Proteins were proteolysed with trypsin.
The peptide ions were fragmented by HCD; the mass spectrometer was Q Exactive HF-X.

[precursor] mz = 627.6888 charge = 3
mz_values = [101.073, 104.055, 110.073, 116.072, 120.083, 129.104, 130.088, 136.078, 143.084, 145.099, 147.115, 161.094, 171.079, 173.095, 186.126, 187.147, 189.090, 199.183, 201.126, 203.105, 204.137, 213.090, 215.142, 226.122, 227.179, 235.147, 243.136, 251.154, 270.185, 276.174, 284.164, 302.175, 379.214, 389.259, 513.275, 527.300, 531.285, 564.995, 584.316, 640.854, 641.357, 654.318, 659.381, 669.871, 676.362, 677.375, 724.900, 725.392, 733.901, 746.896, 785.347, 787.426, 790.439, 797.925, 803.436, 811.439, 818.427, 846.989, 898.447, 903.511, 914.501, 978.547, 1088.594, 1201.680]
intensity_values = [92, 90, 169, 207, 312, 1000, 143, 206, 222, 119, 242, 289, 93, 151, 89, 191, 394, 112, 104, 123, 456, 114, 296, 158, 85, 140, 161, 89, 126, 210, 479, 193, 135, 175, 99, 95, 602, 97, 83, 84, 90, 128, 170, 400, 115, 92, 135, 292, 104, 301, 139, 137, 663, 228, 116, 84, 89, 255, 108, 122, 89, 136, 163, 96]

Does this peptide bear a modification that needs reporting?
No, none.

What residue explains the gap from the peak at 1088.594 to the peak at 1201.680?
Gap: 113.086 | Match: leucine or isoleucine (L/I) | Residue mass: 113.084

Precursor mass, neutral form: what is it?
The calculation (m/z − 1.00728) × 3 returns 1880.045 Da.

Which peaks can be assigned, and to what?
147.115: y1
204.137: y2
531.285: y5
659.381: y6
903.511: y8
1088.594: y10
1201.680: y11
669.871: y12^2
733.901: y13^2
790.439: y14^2
527.300: y14^3
846.989: y15^2
564.995: y15^3
189.090: b2
302.175: b3
978.547: b9
129.104: y1-H2O
130.088: y1-NH3
186.126: y2-H2O
513.275: y5-H2O
724.900: y13-H2O^2
725.392: y13-NH3^2
171.079: b2-H2O
284.164: b3-H2O
161.094: a2
187.147: int TI-CO
199.183: int IL-CO
215.142: int TI
227.179: int IL
251.154: int HL
379.214: int LQH
101.073: imm. Q
104.055: imm. M
110.073: imm. H

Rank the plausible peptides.
STILQHLNALMKPTEGK - 99%